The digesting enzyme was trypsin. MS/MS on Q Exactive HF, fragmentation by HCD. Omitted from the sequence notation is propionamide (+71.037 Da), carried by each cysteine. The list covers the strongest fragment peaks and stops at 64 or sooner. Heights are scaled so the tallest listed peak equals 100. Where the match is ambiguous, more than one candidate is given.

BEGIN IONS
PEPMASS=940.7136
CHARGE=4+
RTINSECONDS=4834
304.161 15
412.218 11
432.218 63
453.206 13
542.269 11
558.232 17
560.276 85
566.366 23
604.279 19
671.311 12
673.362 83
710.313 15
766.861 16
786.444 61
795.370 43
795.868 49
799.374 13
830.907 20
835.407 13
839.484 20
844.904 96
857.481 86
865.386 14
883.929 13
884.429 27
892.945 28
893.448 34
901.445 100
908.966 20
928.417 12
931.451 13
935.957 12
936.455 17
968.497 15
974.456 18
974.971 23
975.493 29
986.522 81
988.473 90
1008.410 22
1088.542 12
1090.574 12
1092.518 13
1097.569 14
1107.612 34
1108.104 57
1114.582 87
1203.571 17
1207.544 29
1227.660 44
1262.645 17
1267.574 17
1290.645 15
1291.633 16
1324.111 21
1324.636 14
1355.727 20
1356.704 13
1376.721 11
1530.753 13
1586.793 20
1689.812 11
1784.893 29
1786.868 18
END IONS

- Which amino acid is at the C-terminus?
  R (arginine).

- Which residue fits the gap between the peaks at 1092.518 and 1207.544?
  The distance between the peaks is 115.026, which fits the residue mass of aspartate (D), 115.027.

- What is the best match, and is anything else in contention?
  KAPDAGGCLHADPDLGVLCPTGCQLQEALLQQER (very high)

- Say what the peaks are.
  901.45 [b18^2], 844.90 [b17^2], 988.47 [b19^2], 1114.58 [y9], 857.48 [y7], 560.28 [y4], 673.36 [y5], 986.52 [y8], 432.22 [y3], 786.44 [y6], 795.87 [b16^2 isotope], 1227.66 [y10], 795.37 [b16^2], 893.45 [y15^2 isotope], 1207.54 [b12], 1784.89 [y15], 892.95 [y15^2], 884.43 [b9], 1355.73 [y11], 1586.79 [y13], 604.28 [b12^2], 936.46 [precursor-17^4], 558.23 [int PTGCQ], 766.86 [b15^2], 710.31 [b14^2], 304.16 [y2], 1092.52 [b11], 412.22 [b4], 542.27 [y4-18]